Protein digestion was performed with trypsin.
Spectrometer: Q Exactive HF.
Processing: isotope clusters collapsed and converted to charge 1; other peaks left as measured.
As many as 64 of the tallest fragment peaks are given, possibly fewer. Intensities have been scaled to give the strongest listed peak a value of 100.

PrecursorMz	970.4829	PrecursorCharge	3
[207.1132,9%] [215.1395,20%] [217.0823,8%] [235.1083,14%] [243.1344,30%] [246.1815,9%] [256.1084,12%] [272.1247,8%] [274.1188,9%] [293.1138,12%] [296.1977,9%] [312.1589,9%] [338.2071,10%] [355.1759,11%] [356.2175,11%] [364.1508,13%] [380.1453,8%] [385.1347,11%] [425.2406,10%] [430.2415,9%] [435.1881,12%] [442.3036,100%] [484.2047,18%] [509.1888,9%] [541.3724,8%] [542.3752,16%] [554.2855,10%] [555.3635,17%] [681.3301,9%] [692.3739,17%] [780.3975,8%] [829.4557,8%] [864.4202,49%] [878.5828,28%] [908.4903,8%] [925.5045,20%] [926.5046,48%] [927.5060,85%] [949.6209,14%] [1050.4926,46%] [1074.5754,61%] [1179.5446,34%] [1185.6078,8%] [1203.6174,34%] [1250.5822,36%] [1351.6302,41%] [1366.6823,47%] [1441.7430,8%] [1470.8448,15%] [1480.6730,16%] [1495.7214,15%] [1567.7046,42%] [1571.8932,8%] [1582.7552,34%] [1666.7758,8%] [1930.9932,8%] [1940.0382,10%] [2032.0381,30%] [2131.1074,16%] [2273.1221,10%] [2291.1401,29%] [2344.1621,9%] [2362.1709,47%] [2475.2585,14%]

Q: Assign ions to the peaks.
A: 555.3635 -> y5 | 878.5828 -> y8 +PLL | 949.6209 -> y9 +A | 1470.8448 -> y14 | 1571.8932 -> y15 +T | 908.4903 -> y17 2+ +DE | 1930.9932 -> y18 +D | 2032.0381 -> y19 +T | 2131.1074 -> y20 +V | 2291.1401 -> y21 +C(cam) | 2362.1709 -> y22 +A | 2475.2585 -> y23 +L | 235.1083 -> b2 +YA | 364.1508 -> b3 +E | 435.1881 -> b4 +A | 2273.1221 -> y21-H2O | 2344.1621 -> y22-H2O | 207.1132 -> a2 | 272.1247 -> internal-AEA

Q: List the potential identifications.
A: {"YAEALAC(cam)VTDDETGPEHTAPLLPALVR": "99%"}

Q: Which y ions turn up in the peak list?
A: y5, y8, y9, y14, y15, y17, y18, y19, y20, y21, y22 and y23.

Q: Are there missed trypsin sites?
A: No missed cleavages.

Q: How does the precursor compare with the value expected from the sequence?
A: The calculated m/z comes out at 970.4832, for an error of -0.3 ppm.

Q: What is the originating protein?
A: DUF5107 domain-containing protein (SRIMR7_07075, A0ABY3YV89), residues 533 to 559.